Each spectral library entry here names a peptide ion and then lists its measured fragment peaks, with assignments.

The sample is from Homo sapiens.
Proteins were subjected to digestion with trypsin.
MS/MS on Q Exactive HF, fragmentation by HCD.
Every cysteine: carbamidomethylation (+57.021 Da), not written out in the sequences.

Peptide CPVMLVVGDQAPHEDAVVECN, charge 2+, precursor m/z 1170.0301
[110.0714]=6[imm H] [126.0549]=5 [129.1101]=24
[133.0433]=12[a_1+] [133.0600]=9[y_1+] [138.0552]=13
[169.1339]=8[internal-PV-CO] [197.1276]=9[internal-PV] [204.0867]=8
[230.0962]=5[a_2+] [235.1195]=8[internal-PH] [258.0615]=5
[258.0906]=11[b_2+] [271.1836]=6 [272.0695]=9
[275.0811]=5[y_2-H2O+] [276.0625]=5[y_2-NH3+] [285.1620]=4
[292.0809]=5 [293.0910]=26[y_2+] [301.7601]=15
[312.1368]=7 [328.1701]=16[internal-PVM] [339.1468]=5[b_3-H2O+]
[340.1355]=8 [344.1999]=5[internal-VML] [357.1584]=100[b_3+]
[389.1494]=8[internal-VEC] [416.6210]=9 [416.6868]=7
[422.1337]=7[y_3+] [441.2546]=18[internal-PVML] [458.2861]=7
[460.2058]=10[a_4+] [471.1670]=8 [479.1897]=7[internal-PHED]
[488.1979]=43[b_4+] [510.2755]=5 [515.2668]=5
[540.3267]=11 [550.2270]=6[internal-PHEDA] [573.2870]=15[a_5+]
[582.2914]=5 [584.2593]=6 [592.1966]=5
[601.2831]=53[b_5+] [649.2932]=12[internal-PHEDAV] [655.3256]=6
[672.3558]=9[a_6+] [700.3519]=49[b_6+] [720.3426]=5
[748.3624]=10 [752.3374]=5 [799.4202]=16[b_7+]
[815.6777]=5 [860.3882]=6[b_16++] [877.4138]=8
[921.3529]=6 [1020.4335]=19 [1048.4714]=6
[1085.5178]=5 [1088.4847]=15 [1119.5015]=20
[1133.9957]=5 [1152.4912]=8 [1218.5688]=12
[1347.6101]=10 [1523.6068]=13[y_14-NH3+] [1540.6228]=20[y_14+]
[1639.7087]=23[y_15+] [1640.6855]=9 [1851.8488]=6[y_17+]
Assignment confidence: very strong, 99%